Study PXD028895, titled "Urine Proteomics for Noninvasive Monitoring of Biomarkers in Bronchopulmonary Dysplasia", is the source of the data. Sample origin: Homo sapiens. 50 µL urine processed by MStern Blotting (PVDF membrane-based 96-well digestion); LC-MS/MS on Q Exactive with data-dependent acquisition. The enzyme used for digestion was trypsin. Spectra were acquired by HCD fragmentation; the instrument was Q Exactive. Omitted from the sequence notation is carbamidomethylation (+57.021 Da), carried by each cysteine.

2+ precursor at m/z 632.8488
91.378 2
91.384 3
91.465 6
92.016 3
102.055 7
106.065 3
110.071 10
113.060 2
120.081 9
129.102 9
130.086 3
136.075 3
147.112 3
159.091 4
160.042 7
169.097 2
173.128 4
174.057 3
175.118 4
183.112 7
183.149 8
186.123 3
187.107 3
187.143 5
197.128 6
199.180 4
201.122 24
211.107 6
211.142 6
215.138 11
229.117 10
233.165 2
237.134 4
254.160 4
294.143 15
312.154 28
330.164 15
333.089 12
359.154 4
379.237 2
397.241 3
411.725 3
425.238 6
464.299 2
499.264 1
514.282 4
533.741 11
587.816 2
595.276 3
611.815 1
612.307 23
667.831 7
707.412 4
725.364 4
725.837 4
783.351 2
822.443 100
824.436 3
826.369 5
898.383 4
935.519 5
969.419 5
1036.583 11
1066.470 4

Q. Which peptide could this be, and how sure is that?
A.
1) EVTLPLPRPQD (99%)

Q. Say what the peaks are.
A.
a1 102.055
internal LP-CO 183.149
internal TL-CO 187.143
internal TL-H2O 197.128
a2 201.122
b2-H2O 211.107
internal LP 211.142
internal TL 215.138
b2 229.117
internal PR 254.160
b3-H2O 312.154
b3 330.164
y3 359.154
y7++ 411.725
b4-H2O 425.238
internal PLPR 464.299
y5-NH3 595.276
y5 612.307
y7 822.443
y8 935.519

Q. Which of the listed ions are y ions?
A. y3, y5, y7 and y8.